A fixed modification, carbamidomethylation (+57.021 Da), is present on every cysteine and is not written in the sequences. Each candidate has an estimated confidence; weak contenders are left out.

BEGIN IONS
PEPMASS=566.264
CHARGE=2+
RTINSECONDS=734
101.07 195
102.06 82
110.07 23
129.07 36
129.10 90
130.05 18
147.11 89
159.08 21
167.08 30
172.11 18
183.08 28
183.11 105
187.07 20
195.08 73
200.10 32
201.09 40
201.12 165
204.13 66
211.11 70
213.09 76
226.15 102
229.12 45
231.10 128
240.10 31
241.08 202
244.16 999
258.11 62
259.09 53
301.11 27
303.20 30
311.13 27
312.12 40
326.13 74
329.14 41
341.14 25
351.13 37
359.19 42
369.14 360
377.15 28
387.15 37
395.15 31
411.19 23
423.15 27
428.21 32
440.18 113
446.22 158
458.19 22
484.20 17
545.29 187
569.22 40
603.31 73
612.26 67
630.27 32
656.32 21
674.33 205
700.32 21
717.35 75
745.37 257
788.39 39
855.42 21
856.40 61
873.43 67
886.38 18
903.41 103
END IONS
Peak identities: [(101.07, "Q immonium"), (102.06, "a(1)"), (129.10, "y(1)-H2O"), (147.11, "y(1)"), (172.11, "internal-QA-CO"), (183.08, "internal-AE-H2O"), (200.10, "internal-QA"), (201.09, "internal-AE"), (201.12, "internal-EV-CO"), (211.11, "internal-EV-H2O"), (213.09, "internal-DP"), (226.15, "y(2)-H2O"), (229.12, "internal-EV"), (231.10, "a(2)"), (240.10, "internal-EQ-H2O"), (241.08, "b(2)-H2O"), (244.16, "y(2)"), (258.11, "internal-EQ"), (259.09, "b(2)"), (311.13, "internal-EQA-H2O"), (329.14, "internal-EQA"), (359.19, "y(3)"), (369.14, "b(3)-H2O"), (387.15, "b(3)"), (428.21, "y(4)-H2O"), (440.18, "b(4)-H2O"), (446.22, "y(4)"), (458.19, "b(4)"), (545.29, "y(5)"), (569.22, "b(5)-H2O"), (656.32, "y(6)-H2O"), (674.33, "y(6)"), (745.37, "y(7)"), (855.42, "y(8)-H2O"), (856.40, "y(8)-NH3"), (873.43, "y(8)")]
Peptide: EEQAEVSDPK, 0.99
Bond coverage: 8 of 9 | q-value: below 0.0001 | Source protein: Myosin heavy chain, striated muscle-like isoform X1 (LOC116299520, A0A6P8IE54) | Location: 367-376

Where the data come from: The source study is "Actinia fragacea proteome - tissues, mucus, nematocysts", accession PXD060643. The biological source of the sample is Actinia fragacea. Conditions of this sample: material: nematocysts; extract: SDT buffer protein extract, trypsin digest. Digestion protease: trypsin. Note that the instrument was Q Exactive HF.